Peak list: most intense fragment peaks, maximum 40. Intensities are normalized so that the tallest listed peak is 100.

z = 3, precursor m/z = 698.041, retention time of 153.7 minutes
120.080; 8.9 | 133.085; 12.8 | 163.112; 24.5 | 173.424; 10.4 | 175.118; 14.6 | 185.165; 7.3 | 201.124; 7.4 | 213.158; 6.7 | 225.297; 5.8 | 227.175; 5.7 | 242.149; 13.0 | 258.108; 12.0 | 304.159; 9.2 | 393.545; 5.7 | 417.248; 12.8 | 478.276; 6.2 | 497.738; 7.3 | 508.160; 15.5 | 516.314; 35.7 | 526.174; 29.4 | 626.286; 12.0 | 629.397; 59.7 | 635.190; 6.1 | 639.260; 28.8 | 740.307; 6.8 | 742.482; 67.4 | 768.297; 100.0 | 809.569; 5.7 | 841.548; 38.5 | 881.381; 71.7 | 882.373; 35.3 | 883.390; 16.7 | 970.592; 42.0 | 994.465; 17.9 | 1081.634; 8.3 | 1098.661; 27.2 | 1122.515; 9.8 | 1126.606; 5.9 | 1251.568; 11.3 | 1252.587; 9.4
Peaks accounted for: y1 = 175.118 | y2 = 304.159 | y3 = 417.248 | y4 = 516.314 | y5 = 629.397 | y6 = 742.482 | y7 = 841.548 | y8 = 970.592 | y9 = 1098.661 | b5 = 526.174 | b6 = 639.260 | b7 = 768.297 | b8 = 881.381 | b9 = 994.465 | b9++ = 497.738 | b10 = 1122.515 | b11 = 1251.568 | b11++ = 626.286 | y9-NH3 = 1081.634 | b5-H2O = 508.160 | a7 = 740.307 | internal VI-CO = 185.165 | internal VI = 213.158 | internal LL = 227.175 | internal LQ = 242.149 | internal QE = 258.108
Ranked matches:
- C[+39.9949]HSSALELLQEVIIVLER: 0.70
Precursor neutral mass: 2091.101 Da

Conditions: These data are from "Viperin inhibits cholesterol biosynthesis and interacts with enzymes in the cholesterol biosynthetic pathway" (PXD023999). This one is from Homo sapiens. Protease used: trypsin. Spectra from Orbitrap Fusion, fragmentation method HCD.